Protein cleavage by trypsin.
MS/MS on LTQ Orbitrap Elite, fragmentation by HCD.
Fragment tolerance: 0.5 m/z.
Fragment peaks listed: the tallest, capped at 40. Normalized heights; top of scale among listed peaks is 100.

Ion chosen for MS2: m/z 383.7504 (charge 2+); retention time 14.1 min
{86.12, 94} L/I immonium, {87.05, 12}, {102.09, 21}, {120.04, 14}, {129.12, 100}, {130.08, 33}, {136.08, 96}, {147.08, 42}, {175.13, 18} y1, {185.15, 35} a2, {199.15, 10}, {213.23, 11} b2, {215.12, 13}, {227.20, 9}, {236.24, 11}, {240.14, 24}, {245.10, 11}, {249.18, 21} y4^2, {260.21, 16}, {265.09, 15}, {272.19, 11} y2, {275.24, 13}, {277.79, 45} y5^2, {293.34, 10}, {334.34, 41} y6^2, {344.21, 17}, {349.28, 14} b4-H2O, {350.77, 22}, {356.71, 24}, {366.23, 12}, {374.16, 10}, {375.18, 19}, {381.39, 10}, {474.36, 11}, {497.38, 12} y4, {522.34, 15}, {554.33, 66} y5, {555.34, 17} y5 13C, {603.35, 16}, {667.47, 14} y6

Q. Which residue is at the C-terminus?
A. It is arginine (R).

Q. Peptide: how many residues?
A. A total of 7 residues.

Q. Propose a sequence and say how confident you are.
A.
1. VLGPKPR - confident, 98%

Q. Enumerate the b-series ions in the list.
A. b2.

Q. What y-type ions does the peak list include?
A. y1, y2, y4, y5 and y6.

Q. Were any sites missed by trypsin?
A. It has none.

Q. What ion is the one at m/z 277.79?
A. Peak at m/z 277.79, assigned y5^2: the last 5 residues (GPKPR), charge 2+.